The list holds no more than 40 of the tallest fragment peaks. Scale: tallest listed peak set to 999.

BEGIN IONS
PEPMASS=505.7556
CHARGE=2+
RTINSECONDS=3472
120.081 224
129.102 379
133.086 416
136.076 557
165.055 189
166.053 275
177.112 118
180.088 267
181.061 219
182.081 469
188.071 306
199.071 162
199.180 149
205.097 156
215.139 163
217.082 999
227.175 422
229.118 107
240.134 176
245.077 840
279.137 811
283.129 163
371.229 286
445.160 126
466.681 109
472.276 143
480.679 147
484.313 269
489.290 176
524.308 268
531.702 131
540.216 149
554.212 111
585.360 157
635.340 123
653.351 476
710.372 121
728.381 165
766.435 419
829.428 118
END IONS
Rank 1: DEIEKLTY (99%)
Precursor mass error: -0.1 ppm
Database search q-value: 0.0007
Fragment annotation: 136.076 (immonium Y), 182.081 (y1), 215.139 (internal LT), 217.082 (a2), 245.077 (b2), 283.129 (y2), 371.229 (internal IEK), 472.276 (internal EKLT), 484.313 (internal IEKL), 524.308 (y4), 635.340 (y5-H2O), 653.351 (y5), 710.372 (b6-H2O), 728.381 (b6), 766.435 (y6), 829.428 (b7)

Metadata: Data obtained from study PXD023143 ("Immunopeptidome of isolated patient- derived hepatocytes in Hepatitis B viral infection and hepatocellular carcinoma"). Source species: Homo sapiens. Sample conditions: extract: HLA-I bound peptides (immunoprecipitation). The analysis was done without digesting the sample with a protease. Which instrument and fragmentation? Orbitrap Fusion Lumos and HCD.